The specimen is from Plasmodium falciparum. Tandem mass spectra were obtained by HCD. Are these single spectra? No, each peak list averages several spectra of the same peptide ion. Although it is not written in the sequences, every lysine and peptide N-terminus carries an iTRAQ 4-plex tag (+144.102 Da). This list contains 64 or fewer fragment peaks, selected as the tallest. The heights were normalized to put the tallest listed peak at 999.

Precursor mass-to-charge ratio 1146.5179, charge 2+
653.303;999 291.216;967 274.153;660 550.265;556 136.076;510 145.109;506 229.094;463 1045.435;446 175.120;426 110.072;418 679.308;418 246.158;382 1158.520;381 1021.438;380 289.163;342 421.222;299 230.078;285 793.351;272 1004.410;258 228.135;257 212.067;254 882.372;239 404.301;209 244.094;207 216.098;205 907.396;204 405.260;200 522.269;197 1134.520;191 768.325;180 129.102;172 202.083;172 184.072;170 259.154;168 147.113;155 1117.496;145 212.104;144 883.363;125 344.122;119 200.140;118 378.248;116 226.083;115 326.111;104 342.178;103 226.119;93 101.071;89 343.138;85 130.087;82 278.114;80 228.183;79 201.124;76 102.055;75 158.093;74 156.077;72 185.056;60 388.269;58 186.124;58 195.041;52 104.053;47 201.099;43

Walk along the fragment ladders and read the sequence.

With a charge of 2+, the precursor at m/z 1146.5179 amounts to 2291.021 Da as a neutral molecule.

In the y series, reading runs from the C-terminus and begins at water plus a proton (19.018):
y1 175.120: +156.102 = R
y2 289.163: +114.043 = N
y ion 653.303: +364.140 = an unread stretch
y ion 768.325: +115.022 = D
y ion 882.372: +114.047 = N
y ion 1045.435: +163.063 = Y
y ion 1158.520: +113.085 = L/I
From the last y ion to the intact peptide (MH+): 1133.51 = an unread stretch

From the N-terminus, the b series, with one proton (1.007) as its origin:
b1 274.153: +273.146 = E with the terminal +144.10
b2 421.222: +147.069 = F
b3 550.265: +129.043 = E
b4 679.308: +129.043 = E
b5 793.351: +114.043 = N
b6 907.396: +114.045 = N
b7 1021.438: +114.042 = N
b8 1134.520: +113.082 = L/I

From these steps alone: EFEENNNLLYND<364.140>NR. I and L are not distinguished.

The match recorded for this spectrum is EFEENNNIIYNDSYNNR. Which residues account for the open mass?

364.140 Da is SYN, whose residues add up to 364.138.
Whole peptide: calculated 2291.021 Da, measured 2291.021.

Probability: 99%
Identified fragments: 102.055 [immonium E] | 136.076 [immonium Y] | 145.109 [whole tag] | 158.093 [y1-NH3] | 175.120 [y1] | 200.140 [int(NI-CO)] | 201.099 [int(NN-CO)] | 202.083 [int(ND-CO)] | 216.098 [int(EN-CO)] | 226.083 [int(EN-H2O)] | 228.135 [int(NI)] | 229.094 [int(NN)] | 230.078 [int(ND)] | 244.094 [int(EN)] | 246.158 [a1] | 274.153 [b1] | 278.114 [int(YN)] | 289.163 [y2] | 342.178 [int(NNI)] | 343.138 [int(NNN)] | 421.222 [b2] | 522.269 [a3] | 550.265 [b3] | 653.303 [y5] | 679.308 [b4] | 768.325 [y6] | 793.351 [b5] | 882.372 [y7] | 883.363 [y7 iso1] | 907.396 [b6] | 1004.410 [b7-NH3] | 1021.438 [b7] | 1045.435 [y8] | 1117.496 [b8-NH3] | 1134.520 [b8] | 1158.520 [y9]